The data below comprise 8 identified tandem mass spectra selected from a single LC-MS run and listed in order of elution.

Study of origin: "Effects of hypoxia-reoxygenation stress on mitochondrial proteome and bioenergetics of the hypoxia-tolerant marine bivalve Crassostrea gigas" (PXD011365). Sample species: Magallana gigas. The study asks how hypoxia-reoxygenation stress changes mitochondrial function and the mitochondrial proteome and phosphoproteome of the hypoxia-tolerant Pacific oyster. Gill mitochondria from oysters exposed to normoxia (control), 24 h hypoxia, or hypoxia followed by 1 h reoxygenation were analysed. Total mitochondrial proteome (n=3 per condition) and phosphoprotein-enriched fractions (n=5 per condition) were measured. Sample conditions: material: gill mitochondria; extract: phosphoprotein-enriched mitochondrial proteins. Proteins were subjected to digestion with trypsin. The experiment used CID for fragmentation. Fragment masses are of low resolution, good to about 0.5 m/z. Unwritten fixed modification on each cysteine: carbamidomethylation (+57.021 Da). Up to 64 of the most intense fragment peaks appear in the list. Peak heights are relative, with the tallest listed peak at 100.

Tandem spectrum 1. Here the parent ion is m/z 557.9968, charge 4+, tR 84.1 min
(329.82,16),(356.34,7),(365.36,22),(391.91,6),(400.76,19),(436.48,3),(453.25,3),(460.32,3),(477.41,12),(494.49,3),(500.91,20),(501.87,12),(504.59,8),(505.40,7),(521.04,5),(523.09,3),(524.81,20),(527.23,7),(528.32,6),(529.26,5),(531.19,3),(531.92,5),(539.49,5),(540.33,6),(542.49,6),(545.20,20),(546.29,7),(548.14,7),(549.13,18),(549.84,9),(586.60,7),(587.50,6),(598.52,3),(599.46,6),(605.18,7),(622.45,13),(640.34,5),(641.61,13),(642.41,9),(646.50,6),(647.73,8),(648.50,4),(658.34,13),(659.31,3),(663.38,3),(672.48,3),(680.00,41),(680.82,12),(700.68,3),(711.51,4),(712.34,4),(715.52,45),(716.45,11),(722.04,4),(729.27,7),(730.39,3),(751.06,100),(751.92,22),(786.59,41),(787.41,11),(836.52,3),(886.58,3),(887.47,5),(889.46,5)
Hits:
  QCQQLAAADAMSHLEHMCK	secure, 99%
Explained intensity: 52%
Residues the ladder does not order: Q1-Q4, A10-K19
Fragment annotation:
(329.82,16) unassigned,(356.34,7) unassigned,(365.36,22) b6²⁺,(391.91,6) unassigned,(400.76,19) unassigned,(436.48,3) unassigned,(453.25,3) unassigned,(460.32,3) unassigned,(477.41,12) y12³⁺,(494.49,3) unassigned,(500.91,20) y13³⁺,(501.87,12) unassigned,(504.59,8) unassigned,(505.40,7) unassigned,(521.04,5) unassigned,(523.09,3) unassigned,(524.81,20) y14³⁺,(527.23,7) unassigned,(528.32,6) unassigned,(529.26,5) unassigned,(531.19,3) unassigned,(531.92,5) unassigned,(539.49,5) unassigned,(540.33,6) unassigned,(542.49,6) unassigned,(545.20,20) b4,(546.29,7) b4+i,(548.14,7) unassigned,(549.13,18) unassigned,(549.84,9) unassigned,(586.60,7) unassigned,(587.50,6) unassigned,(598.52,3) unassigned,(599.46,6) unassigned,(605.18,7) unassigned,(622.45,13) y10²⁺,(640.34,5) unassigned,(641.61,13) unassigned,(642.41,9) unassigned,(646.50,6) unassigned,(647.73,8) unassigned,(648.50,4) unassigned,(658.34,13) b5,(659.31,3) b5+i,(663.38,3) unassigned,(672.48,3) unassigned,(680.00,41) y11²⁺,(680.82,12) unassigned,(700.68,3) unassigned,(711.51,4) unassigned,(712.34,4) unassigned,(715.52,45) y12²⁺,(716.45,11) unassigned,(722.04,4) unassigned,(729.27,7) b6,(730.39,3) b6+i,(751.06,100) y13²⁺,(751.92,22) unassigned,(786.59,41) y14²⁺,(787.41,11) unassigned,(836.52,3) unassigned,(886.58,3) unassigned,(887.47,5) unassigned,(889.46,5) unassigned

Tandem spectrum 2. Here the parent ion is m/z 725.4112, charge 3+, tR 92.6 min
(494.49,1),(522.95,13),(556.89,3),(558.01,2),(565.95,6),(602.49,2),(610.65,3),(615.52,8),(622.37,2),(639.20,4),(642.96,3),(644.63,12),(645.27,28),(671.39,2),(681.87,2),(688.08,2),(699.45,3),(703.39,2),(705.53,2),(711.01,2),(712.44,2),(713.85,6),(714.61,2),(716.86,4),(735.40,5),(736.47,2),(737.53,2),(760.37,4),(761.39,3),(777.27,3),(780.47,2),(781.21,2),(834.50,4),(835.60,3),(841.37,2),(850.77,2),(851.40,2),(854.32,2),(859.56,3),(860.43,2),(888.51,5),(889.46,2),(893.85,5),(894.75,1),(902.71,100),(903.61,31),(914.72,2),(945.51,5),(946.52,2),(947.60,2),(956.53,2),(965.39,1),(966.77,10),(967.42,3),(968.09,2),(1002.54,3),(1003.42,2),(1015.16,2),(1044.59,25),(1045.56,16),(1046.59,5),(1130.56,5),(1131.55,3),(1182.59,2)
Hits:
  LEKPFSNEGKPLVIQFTVK	secure, 99%
Explained intensity: 55%
Residues the ladder does not order: L1-E2, P4-E8, P11-L12, Q15-K19
Fragment annotation:
(494.49,1) unassigned,(522.95,13) y9²⁺,(556.89,3) unassigned,(558.01,2) unassigned,(565.95,6) b10²⁺,(602.49,2) unassigned,(610.65,3) unassigned,(615.52,8) unassigned,(622.37,2) y5,(639.20,4) unassigned,(642.96,3) unassigned,(644.63,12) y17³⁺,(645.27,28) unassigned,(671.39,2) unassigned,(681.87,2) unassigned,(688.08,2) unassigned,(699.45,3) unassigned,(703.39,2) unassigned,(705.53,2) unassigned,(711.01,2) unassigned,(712.44,2) unassigned,(713.85,6) unassigned,(714.61,2) unassigned,(716.86,4) unassigned,(735.40,5) y6,(736.47,2) y6+i,(737.53,2) unassigned,(760.37,4) unassigned,(761.39,3) unassigned,(777.27,3) unassigned,(780.47,2) unassigned,(781.21,2) unassigned,(834.50,4) y7,(835.60,3) y7+i,(841.37,2) unassigned,(850.77,2) unassigned,(851.40,2) unassigned,(854.32,2) unassigned,(859.56,3) unassigned,(860.43,2) unassigned,(888.51,5) unassigned,(889.46,2) unassigned,(893.85,5) unassigned,(894.75,1) unassigned,(902.71,100) y16²⁺,(903.61,31) unassigned,(914.72,2) unassigned,(945.51,5) b8,(946.52,2) b8+i,(947.60,2) unassigned,(956.53,2) unassigned,(965.39,1) unassigned,(966.77,10) y17²⁺,(967.42,3) unassigned,(968.09,2) unassigned,(1002.54,3) b9,(1003.42,2) unassigned,(1015.16,2) unassigned,(1044.59,25) y9,(1045.56,16) y9+i,(1046.59,5) unassigned,(1130.56,5) b10,(1131.55,3) b10+i,(1182.59,2) unassigned

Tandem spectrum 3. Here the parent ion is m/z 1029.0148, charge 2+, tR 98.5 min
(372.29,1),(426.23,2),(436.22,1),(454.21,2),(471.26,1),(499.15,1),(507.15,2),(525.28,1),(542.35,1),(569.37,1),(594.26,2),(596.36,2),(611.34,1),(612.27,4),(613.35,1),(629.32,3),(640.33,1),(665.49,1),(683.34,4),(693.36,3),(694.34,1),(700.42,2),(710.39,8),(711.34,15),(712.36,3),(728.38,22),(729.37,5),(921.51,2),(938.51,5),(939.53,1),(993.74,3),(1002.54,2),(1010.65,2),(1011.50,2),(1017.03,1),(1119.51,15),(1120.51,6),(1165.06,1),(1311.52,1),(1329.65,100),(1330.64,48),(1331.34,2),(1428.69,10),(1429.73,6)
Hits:
  AADSGNLVPLPGETVEASAMK	probable, 90%
Explained intensity: 87%
Residues the ladder does not order: A2-L7, P9-L10, P11-A17, S18-K21
Fragment annotation:
(372.29,1) unassigned,(426.23,2) unassigned,(436.22,1) y4,(454.21,2) unassigned,(471.26,1) unassigned,(499.15,1) b6-NH3,(507.15,2) unassigned,(525.28,1) unassigned,(542.35,1) unassigned,(569.37,1) unassigned,(594.26,2) unassigned,(596.36,2) unassigned,(611.34,1) unassigned,(612.27,4) b7-NH3,(613.35,1) b7-NH3+i,(629.32,3) b7,(640.33,1) unassigned,(665.49,1) unassigned,(683.34,4) unassigned,(693.36,3) unassigned,(694.34,1) unassigned,(700.42,2) unassigned,(710.39,8) b8-H2O,(711.34,15) b8-NH3,(712.36,3) b8-NH3+i,(728.38,22) b8,(729.37,5) b8+i,(921.51,2) b10-NH3,(938.51,5) b10,(939.53,1) b10+i,(993.74,3) y20²⁺,(1002.54,2) unassigned,(1010.65,2) unassigned,(1011.50,2) unassigned,(1017.03,1) unassigned,(1119.51,15) y11,(1120.51,6) y11+i,(1165.06,1) unassigned,(1311.52,1) unassigned,(1329.65,100) y13,(1330.64,48) y13+i,(1331.34,2) unassigned,(1428.69,10) y14,(1429.73,6) y14+i

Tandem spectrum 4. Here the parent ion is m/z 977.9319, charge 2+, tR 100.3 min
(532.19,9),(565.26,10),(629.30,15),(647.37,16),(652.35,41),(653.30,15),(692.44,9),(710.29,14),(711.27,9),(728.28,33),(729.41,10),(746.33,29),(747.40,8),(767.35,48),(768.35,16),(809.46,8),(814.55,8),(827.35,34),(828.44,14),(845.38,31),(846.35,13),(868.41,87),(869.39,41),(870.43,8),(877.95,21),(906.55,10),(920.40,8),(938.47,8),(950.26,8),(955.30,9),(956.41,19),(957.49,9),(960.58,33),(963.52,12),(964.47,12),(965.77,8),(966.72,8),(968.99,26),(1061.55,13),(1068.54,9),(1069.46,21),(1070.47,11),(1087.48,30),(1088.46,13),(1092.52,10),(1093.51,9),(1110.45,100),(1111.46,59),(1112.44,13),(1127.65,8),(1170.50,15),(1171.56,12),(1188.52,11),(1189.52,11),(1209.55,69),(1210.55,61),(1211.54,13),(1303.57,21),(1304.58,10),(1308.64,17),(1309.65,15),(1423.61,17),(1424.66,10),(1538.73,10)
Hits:
  SGGGSADDVVELTDSNFER	secure, 99%
Explained intensity: 79%
Residues the ladder does not order: S1-A6, E11-L12, N16-R19
Fragment annotation:
(532.19,9) b7,(565.26,10) y4,(629.30,15) b8-H2O,(647.37,16) b8,(652.35,41) y5,(653.30,15) y5+i,(692.44,9) unassigned,(710.29,14) unassigned,(711.27,9) unassigned,(728.28,33) b9-H2O,(729.41,10) b9-H2O+i,(746.33,29) b9,(747.40,8) b9+i,(767.35,48) y6,(768.35,16) y6+i,(809.46,8) unassigned,(814.55,8) unassigned,(827.35,34) b10-H2O,(828.44,14) b10-H2O+i,(845.38,31) b10,(846.35,13) b10+i,(868.41,87) y7,(869.39,41) y7+i,(870.43,8) unassigned,(877.95,21) unassigned,(906.55,10) unassigned,(920.40,8) unassigned,(938.47,8) unassigned,(950.26,8) unassigned,(955.30,9) unassigned,(956.41,19) b11-H2O,(957.49,9) b11-H2O+i,(960.58,33) unassigned,(963.52,12) unassigned,(964.47,12) unassigned,(965.77,8) unassigned,(966.72,8) unassigned,(968.99,26) precursor-H2O²⁺,(1061.55,13) unassigned,(1068.54,9) unassigned,(1069.46,21) b12-H2O,(1070.47,11) b12-H2O+i,(1087.48,30) b12,(1088.46,13) b12+i,(1092.52,10) y9-H2O,(1093.51,9) unassigned,(1110.45,100) y9,(1111.46,59) y9+i,(1112.44,13) unassigned,(1127.65,8) unassigned,(1170.50,15) b13-H2O,(1171.56,12) b13-H2O+i,(1188.52,11) b13,(1189.52,11) unassigned,(1209.55,69) y10,(1210.55,61) y10+i,(1211.54,13) unassigned,(1303.57,21) b14,(1304.58,10) b14+i,(1308.64,17) y11,(1309.65,15) y11+i,(1423.61,17) y12,(1424.66,10) y12+i,(1538.73,10) y13

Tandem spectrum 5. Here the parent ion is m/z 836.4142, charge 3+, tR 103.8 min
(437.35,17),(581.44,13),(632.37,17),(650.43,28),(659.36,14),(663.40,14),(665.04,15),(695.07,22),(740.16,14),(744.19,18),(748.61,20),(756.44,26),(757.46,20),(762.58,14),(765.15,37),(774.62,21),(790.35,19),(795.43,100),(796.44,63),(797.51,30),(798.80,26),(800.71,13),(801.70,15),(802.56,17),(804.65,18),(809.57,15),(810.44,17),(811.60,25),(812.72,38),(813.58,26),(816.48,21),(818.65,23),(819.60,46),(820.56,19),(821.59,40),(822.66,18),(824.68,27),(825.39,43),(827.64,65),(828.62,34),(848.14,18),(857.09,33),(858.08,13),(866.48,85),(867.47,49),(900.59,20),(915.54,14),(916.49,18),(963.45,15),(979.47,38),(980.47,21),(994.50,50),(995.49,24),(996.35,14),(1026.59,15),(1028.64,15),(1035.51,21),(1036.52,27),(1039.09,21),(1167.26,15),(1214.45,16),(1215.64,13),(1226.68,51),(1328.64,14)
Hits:
  IGHNSEDLITVNGYQAPNFYVR	probable, 90%
Explained intensity: 36%
Residues the ladder does not order: I1-I9, T10-V11, N12-Y14, P17-F19, Y20-V21
Fragment annotation:
(437.35,17) y3,(581.44,13) b11-H2O²⁺,(632.37,17) unassigned,(650.43,28) unassigned,(659.36,14) unassigned,(663.40,14) unassigned,(665.04,15) y11²⁺,(695.07,22) unassigned,(740.16,14) unassigned,(744.19,18) unassigned,(748.61,20) unassigned,(756.44,26) unassigned,(757.46,20) unassigned,(762.58,14) unassigned,(765.15,37) y13²⁺,(774.62,21) unassigned,(790.35,19) unassigned,(795.43,100) y6,(796.44,63) y6+i,(797.51,30) unassigned,(798.80,26) unassigned,(800.71,13) unassigned,(801.70,15) unassigned,(802.56,17) unassigned,(804.65,18) unassigned,(809.57,15) unassigned,(810.44,17) unassigned,(811.60,25) unassigned,(812.72,38) unassigned,(813.58,26) unassigned,(816.48,21) unassigned,(818.65,23) unassigned,(819.60,46) unassigned,(820.56,19) unassigned,(821.59,40) y14²⁺ or b15²⁺,(822.66,18) unassigned,(824.68,27) unassigned,(825.39,43) unassigned,(827.64,65) unassigned,(828.62,34) unassigned,(848.14,18) unassigned,(857.09,33) b16²⁺,(858.08,13) unassigned,(866.48,85) y7,(867.47,49) y7+i,(900.59,20) unassigned,(915.54,14) unassigned,(916.49,18) unassigned,(963.45,15) unassigned,(979.47,38) b9,(980.47,21) b9+i,(994.50,50) y8,(995.49,24) y8+i,(996.35,14) unassigned,(1026.59,15) unassigned,(1028.64,15) unassigned,(1035.51,21) unassigned,(1036.52,27) unassigned,(1039.09,21) unassigned,(1167.26,15) b21²⁺,(1214.45,16) unassigned,(1215.64,13) unassigned,(1226.68,51) unassigned,(1328.64,14) y11

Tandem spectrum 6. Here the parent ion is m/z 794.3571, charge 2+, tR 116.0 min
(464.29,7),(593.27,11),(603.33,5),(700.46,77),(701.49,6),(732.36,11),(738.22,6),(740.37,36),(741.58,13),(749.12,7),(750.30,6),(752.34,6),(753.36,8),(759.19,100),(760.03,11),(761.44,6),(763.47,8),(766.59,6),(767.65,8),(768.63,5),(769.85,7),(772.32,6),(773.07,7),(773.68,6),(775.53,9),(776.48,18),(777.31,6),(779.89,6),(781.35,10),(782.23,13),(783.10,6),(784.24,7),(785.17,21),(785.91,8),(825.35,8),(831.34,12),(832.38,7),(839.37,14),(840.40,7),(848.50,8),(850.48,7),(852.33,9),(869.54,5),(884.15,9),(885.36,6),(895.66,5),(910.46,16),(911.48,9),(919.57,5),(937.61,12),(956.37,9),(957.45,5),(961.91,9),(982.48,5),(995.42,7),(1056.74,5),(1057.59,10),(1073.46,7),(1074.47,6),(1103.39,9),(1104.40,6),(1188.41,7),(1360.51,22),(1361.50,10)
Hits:
  NIGDDYAVFEMGTR	secure, 99%
Explained intensity: 28%
Residues the ladder does not order: N1-I2, G3-D5, M11-R14
Fragment annotation:
(464.29,7) y4,(593.27,11) y5,(603.33,5) unassigned,(700.46,77) unassigned,(701.49,6) unassigned,(732.36,11) b7-NH3,(738.22,6) unassigned,(740.37,36) y6,(741.58,13) unassigned,(749.12,7) unassigned,(750.30,6) unassigned,(752.34,6) unassigned,(753.36,8) unassigned,(759.19,100) unassigned,(760.03,11) unassigned,(761.44,6) unassigned,(763.47,8) unassigned,(766.59,6) unassigned,(767.65,8) unassigned,(768.63,5) unassigned,(769.85,7) unassigned,(772.32,6) unassigned,(773.07,7) unassigned,(773.68,6) unassigned,(775.53,9) unassigned,(776.48,18) unassigned,(777.31,6) unassigned,(779.89,6) unassigned,(781.35,10) unassigned,(782.23,13) unassigned,(783.10,6) unassigned,(784.24,7) unassigned,(785.17,21) precursor-H2O²⁺,(785.91,8) unassigned,(825.35,8) unassigned,(831.34,12) b8-NH3,(832.38,7) b8-NH3+i,(839.37,14) y7,(840.40,7) y7+i,(848.50,8) b8,(850.48,7) unassigned,(852.33,9) unassigned,(869.54,5) unassigned,(884.15,9) unassigned,(885.36,6) unassigned,(895.66,5) unassigned,(910.46,16) y8,(911.48,9) y8+i,(919.57,5) unassigned,(937.61,12) unassigned,(956.37,9) unassigned,(957.45,5) unassigned,(961.91,9) unassigned,(982.48,5) unassigned,(995.42,7) b9,(1056.74,5) unassigned,(1057.59,10) unassigned,(1073.46,7) y9,(1074.47,6) unassigned,(1103.39,9) unassigned,(1104.40,6) unassigned,(1188.41,7) unassigned,(1360.51,22) y12,(1361.50,10) y12+i

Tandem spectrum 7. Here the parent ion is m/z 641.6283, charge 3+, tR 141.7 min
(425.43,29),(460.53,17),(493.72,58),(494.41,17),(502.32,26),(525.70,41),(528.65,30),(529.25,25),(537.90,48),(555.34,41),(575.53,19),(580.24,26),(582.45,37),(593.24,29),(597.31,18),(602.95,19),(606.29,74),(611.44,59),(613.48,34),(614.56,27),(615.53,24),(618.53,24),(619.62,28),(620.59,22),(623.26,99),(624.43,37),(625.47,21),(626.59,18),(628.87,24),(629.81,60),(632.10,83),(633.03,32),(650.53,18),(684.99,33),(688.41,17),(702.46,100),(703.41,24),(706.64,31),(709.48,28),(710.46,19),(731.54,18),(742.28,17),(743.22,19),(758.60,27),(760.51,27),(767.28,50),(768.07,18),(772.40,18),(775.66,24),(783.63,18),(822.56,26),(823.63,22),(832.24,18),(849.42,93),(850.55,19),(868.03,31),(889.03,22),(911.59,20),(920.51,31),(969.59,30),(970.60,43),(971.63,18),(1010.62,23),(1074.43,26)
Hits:
  STNSPSWNEAFFFNFK	secure, 99%
Explained intensity: 38%
Residues the ladder does not order: S1-T2, N3-S4, P5-W7, F13-F15
Fragment annotation:
(425.43,29) y6²⁺,(460.53,17) unassigned,(493.72,58) unassigned,(494.41,17) unassigned,(502.32,26) b9²⁺,(525.70,41) y8²⁺,(528.65,30) unassigned,(529.25,25) unassigned,(537.90,48) b10²⁺,(555.34,41) y4,(575.53,19) unassigned,(580.24,26) unassigned,(582.45,37) y9²⁺,(593.24,29) unassigned,(597.31,18) unassigned,(602.95,19) unassigned,(606.29,74) unassigned,(611.44,59) b11²⁺,(613.48,34) unassigned,(614.56,27) unassigned,(615.53,24) unassigned,(618.53,24) unassigned,(619.62,28) unassigned,(620.59,22) unassigned,(623.26,99) unassigned,(624.43,37) unassigned,(625.47,21) unassigned,(626.59,18) unassigned,(628.87,24) unassigned,(629.81,60) unassigned,(632.10,83) unassigned,(633.03,32) unassigned,(650.53,18) unassigned,(684.99,33) b12²⁺,(688.41,17) unassigned,(702.46,100) y5,(703.41,24) y5+i,(706.64,31) unassigned,(709.48,28) unassigned,(710.46,19) unassigned,(731.54,18) unassigned,(742.28,17) b7-H2O,(743.22,19) unassigned,(758.60,27) b13²⁺ or y12-H2O²⁺,(760.51,27) b7,(767.28,50) y12²⁺,(768.07,18) unassigned,(772.40,18) unassigned,(775.66,24) unassigned,(783.63,18) unassigned,(822.56,26) unassigned,(823.63,22) unassigned,(832.24,18) unassigned,(849.42,93) y6,(850.55,19) y6+i,(868.03,31) y14²⁺,(889.03,22) b15²⁺,(911.59,20) unassigned,(920.51,31) y7,(969.59,30) unassigned,(970.60,43) unassigned,(971.63,18) unassigned,(1010.62,23) unassigned,(1074.43,26) b10

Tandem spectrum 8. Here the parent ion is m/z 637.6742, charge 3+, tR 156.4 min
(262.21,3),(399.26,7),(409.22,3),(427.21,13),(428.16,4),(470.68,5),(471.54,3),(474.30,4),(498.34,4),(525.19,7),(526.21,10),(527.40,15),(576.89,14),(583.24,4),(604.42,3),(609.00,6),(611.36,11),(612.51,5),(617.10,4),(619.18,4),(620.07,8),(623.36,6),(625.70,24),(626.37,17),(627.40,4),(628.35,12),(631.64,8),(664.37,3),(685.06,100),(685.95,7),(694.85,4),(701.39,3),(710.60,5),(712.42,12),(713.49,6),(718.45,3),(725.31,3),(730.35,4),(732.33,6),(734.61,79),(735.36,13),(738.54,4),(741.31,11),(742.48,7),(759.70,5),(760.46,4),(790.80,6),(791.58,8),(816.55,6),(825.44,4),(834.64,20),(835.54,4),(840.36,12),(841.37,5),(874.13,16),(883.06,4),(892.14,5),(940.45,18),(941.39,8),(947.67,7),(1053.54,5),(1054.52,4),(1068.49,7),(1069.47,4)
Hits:
  QDSLVTDVIDITHVLDK	secure, 99%
Explained intensity: 67%
Residues the ladder does not order: S3-L4, T6-D7, D10-I11, V14-L15, D16-K17
Fragment annotation:
(262.21,3) y2,(399.26,7) unassigned,(409.22,3) unassigned,(427.21,13) b4-NH3,(428.16,4) b4-NH3+i,(470.68,5) unassigned,(471.54,3) unassigned,(474.30,4) y4,(498.34,4) unassigned,(525.19,7) unassigned,(526.21,10) b5-NH3,(527.40,15) y9²⁺,(576.89,14) y10²⁺,(583.24,4) unassigned,(604.42,3) unassigned,(609.00,6) unassigned,(611.36,11) y5,(612.51,5) y5+i,(617.10,4) unassigned,(619.18,4) unassigned,(620.07,8) unassigned,(623.36,6) unassigned,(625.70,24) y11-H2O²⁺ or y11-NH3²⁺,(626.37,17) b6-H2O,(627.40,4) unassigned,(628.35,12) unassigned,(631.64,8) unassigned,(664.37,3) unassigned,(685.06,100) y12²⁺,(685.95,7) unassigned,(694.85,4) unassigned,(701.39,3) unassigned,(710.60,5) unassigned,(712.42,12) y6,(713.49,6) y6+i,(718.45,3) unassigned,(725.31,3) unassigned,(730.35,4) unassigned,(732.33,6) unassigned,(734.61,79) y13²⁺,(735.36,13) unassigned,(738.54,4) unassigned,(741.31,11) b7-H2O,(742.48,7) unassigned,(759.70,5) unassigned,(760.46,4) unassigned,(790.80,6) unassigned,(791.58,8) unassigned,(816.55,6) unassigned,(825.44,4) unassigned,(834.64,20) y15²⁺,(835.54,4) unassigned,(840.36,12) b8-H2O,(841.37,5) b8-H2O+i,(874.13,16) b16-H2O²⁺,(883.06,4) unassigned,(892.14,5) y16²⁺,(940.45,18) y8,(941.39,8) y8+i,(947.67,7) unassigned,(1053.54,5) y9,(1054.52,4) y9+i,(1068.49,7) unassigned,(1069.47,4) unassigned